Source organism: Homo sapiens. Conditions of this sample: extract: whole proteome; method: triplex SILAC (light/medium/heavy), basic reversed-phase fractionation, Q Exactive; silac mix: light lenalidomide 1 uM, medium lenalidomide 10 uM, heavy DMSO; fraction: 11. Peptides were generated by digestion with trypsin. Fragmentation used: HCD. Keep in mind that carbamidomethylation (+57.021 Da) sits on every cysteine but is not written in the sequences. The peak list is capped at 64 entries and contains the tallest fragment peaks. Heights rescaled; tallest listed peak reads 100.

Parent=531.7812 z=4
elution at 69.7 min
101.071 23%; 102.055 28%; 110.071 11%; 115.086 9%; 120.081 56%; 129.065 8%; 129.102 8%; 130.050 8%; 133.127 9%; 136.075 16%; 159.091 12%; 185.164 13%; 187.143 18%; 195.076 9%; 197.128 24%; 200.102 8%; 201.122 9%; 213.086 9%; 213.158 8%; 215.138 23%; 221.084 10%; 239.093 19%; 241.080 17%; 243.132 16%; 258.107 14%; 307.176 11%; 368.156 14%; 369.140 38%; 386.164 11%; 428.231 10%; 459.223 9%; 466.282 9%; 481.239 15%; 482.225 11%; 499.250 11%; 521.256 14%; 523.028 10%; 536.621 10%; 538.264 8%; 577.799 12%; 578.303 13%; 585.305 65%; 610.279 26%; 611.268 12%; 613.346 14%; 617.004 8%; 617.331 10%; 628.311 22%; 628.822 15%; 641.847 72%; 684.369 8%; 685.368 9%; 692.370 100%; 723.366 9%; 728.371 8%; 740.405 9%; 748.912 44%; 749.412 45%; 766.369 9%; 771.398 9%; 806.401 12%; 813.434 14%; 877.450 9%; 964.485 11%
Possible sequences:
1. QEQLELTLGRVEDFYRK: 99%
Calculated mass: 2123.1011 Da | Precursor error: -2.5 ppm | Bonds covered: 9 of 16 | Stretches of unproven order: Q1-E2, G9-E12, F14-K17
Fragment ions: 613.35: y4+; 307.18: y4++; 728.37: y5+; 585.31: y9++; 641.85: y10++; 428.23: y10+++; 692.37: y11++; 748.91: y12++; 813.43: y13++; 258.11: b2+; 386.16: b3+; 499.25: b4+; 129.10: y1-H2O+; 740.41: y12-NH3++; 241.08: b2-NH3+; 368.16: b3-H2O+; 369.14: b3-NH3+; 481.24: b4-H2O+; 482.23: b4-NH3+; 610.28: b5-H2O+; 611.27: b5-NH3+; 723.37: b6-H2O+; 101.07: a1+; 187.14: internal LT-CO; 197.13: internal LT-H2O; 215.14: internal LT; 243.13: internal LE; 102.06: imm. E; 120.08: imm. F; 136.08: imm. Y; 749.41: y12++ M+1